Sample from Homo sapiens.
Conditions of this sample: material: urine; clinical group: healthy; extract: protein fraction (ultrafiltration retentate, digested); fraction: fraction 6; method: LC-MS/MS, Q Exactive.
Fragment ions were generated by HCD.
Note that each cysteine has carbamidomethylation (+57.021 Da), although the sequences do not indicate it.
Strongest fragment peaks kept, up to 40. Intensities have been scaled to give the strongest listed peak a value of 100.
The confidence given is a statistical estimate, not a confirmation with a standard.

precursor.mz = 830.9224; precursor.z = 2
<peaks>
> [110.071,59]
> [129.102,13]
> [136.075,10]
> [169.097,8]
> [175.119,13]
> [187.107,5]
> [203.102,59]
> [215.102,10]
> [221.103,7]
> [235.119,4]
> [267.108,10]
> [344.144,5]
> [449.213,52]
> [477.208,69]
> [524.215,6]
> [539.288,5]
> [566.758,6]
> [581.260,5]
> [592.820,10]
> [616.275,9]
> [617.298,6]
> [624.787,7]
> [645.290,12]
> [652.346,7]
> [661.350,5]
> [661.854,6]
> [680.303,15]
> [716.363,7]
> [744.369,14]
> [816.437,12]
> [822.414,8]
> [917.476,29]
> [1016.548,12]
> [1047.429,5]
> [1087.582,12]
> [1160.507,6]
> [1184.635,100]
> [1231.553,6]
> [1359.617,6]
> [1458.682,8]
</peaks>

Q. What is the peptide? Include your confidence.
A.
1) [-17.0265]-QVEHPAVTGNLQTQR | firm, 99%

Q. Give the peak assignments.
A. 1184.635 y11, 477.208 b4, 110.071 H immonium, 449.213 a4, 917.476 y8, 744.369 b7, 175.119 y1, 645.290 b6, 1016.548 y9, 816.437 y7, 1087.582 y10, 267.108 int EH, 592.820 y11++, 822.414 precursor-NH3++, 169.097 int PA, 652.346 y12-H2O++, 661.854 y12++ 13C, 617.298 a6, 661.350 y12++, 235.119 int HP

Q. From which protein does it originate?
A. Cell adhesion molecule 1 (CADM1, Q9BY67), residues 221 to 235.

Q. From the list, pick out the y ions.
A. y1, y7, y8, y9, y10, y11 and y12.

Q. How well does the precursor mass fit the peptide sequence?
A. The calculated m/z equals 830.9237; accordingly, the error equals -1.6 ppm.

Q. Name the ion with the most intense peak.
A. The signal at m/z 1184.635 corresponds to y11, namely the last 11 residues (PAVTGNLQTQR), charge 1+.